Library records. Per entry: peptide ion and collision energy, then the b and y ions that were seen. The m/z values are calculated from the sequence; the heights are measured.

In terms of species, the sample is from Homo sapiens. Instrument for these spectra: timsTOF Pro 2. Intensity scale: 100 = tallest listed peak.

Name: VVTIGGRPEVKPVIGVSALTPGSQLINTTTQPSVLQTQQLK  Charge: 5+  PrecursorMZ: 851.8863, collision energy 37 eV
571.332 89 y10^2
617.362 76 y5
617.369 74 b12^2
745.420 61 y6
858.504 46 y7
880.525 100 b18^2
937.067 46 b19^2
957.573 80 y8
987.591 58 b20^2
1008.584 97 b10
1093.095 54 y20^2
1108.144 59 b23^2
1141.621 57 y21^2
1141.658 92 y10
1228.715 56 b25^2
1269.716 24 y11
1572.859 54 y14

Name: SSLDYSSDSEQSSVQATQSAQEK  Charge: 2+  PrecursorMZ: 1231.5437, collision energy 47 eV
403.182 33 b4
404.214 66 y3
475.251 33 y4
562.283 64 y5
566.246 66 b5
690.342 55 y6
791.389 79 y7
855.337 55 b8
862.427 100 y8
990.485 56 y9
1089.553 49 y10
1176.585 28 y11
1199.470 29 b11
1286.502 51 b12

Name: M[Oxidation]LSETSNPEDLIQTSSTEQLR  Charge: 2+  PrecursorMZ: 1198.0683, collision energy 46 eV
416.262 100 y3
477.201 77 b4
665.281 87 b6
733.384 38 y6
779.324 78 b7
820.416 57 y7
921.464 68 y8
1005.419 44 b9
1049.522 46 y9
1162.606 59 y10
1275.690 61 y11

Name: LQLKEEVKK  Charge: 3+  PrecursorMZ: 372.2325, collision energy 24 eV
242.150 64 b2
275.208 42 y2
374.276 50 y3
380.732 81 y6^2
437.274 100 y7^2
501.303 23 y8^2
503.319 41 y4
632.361 26 y5
760.456 21 y6
840.483 32 b7
873.540 71 y7

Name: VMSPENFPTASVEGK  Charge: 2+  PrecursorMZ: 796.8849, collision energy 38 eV
318.148 55 b3
415.201 66 b4
519.277 55 y5
544.244 100 b5
691.362 56 y7
788.415 73 y8
805.355 29 b7
935.483 36 y9
1049.526 40 y10
1178.569 27 y11
1275.622 66 y12
1362.654 44 y13

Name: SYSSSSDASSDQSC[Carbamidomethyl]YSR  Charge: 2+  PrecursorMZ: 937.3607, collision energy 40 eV
262.151 100 y2
585.245 90 y4
599.231 38 b6
714.258 82 b7
1002.395 39 y8
1089.427 24 y9
1160.464 69 y10
1275.491 68 y11